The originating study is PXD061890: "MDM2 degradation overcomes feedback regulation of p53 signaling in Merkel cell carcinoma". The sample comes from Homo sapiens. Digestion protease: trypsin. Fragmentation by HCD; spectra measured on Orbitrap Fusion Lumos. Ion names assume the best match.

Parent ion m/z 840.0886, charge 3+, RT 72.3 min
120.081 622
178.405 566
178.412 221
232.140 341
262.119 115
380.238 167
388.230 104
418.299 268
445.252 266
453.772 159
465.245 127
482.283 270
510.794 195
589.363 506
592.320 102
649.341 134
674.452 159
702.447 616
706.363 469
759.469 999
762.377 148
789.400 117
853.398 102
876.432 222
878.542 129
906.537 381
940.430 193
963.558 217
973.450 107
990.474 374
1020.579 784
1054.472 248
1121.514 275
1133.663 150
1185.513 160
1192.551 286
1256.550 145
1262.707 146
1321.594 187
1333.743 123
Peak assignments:
232.140  y2 +GR
388.230  y4 +GV
445.252  y5 +G
592.320  y6 +F
649.341  y7 +G
706.363  y8 +G
853.398  y9 +M(+15.99)
940.430  y10 +S
1054.472  y11 +N
1185.513  y12 +M
1256.550  y13 +A
418.299  b1 +(+304.21)-I
589.363  b4 +GGG
702.447  b5 +I
759.469  b6 +G
906.537  b7 +F
963.558  b8 +G
1020.579  b9 +G
1133.663  b10 +L
1262.707  b11 +E
1333.743  b12 +A
789.400  y9-CH4SO
876.432  y10-CH4SO
990.474  y11-CH4SO
1121.514  y12-CH4SO
1192.551  y13-CH4SO
1321.594  y14-CH4SO
674.452  a5
878.542  a7
262.119  int GFG
120.081  imm(F)
Candidate sequences:
#1 (+304.21)-IGGGIGFGGLEAMNSM(+15.99)GGFGGVGR, secure
Modifications: a TMTpro tag on the N-terminus and oxidation on M16
Molecular formula: C102[13C]7H173N29[15N]2O33S2
Monoisotopic mass: 2517.2429 Da
Precursor error: +0.4 ppm
Explained intensity: 82%
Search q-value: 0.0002
From protein: Myelin expression factor 2 (MYEF2, Q9P2K5)
Protein's organism: Homo sapiens
Measured neutral mass: 2517.244 Da
Stretches of unproven order: G21-V22, G23-R24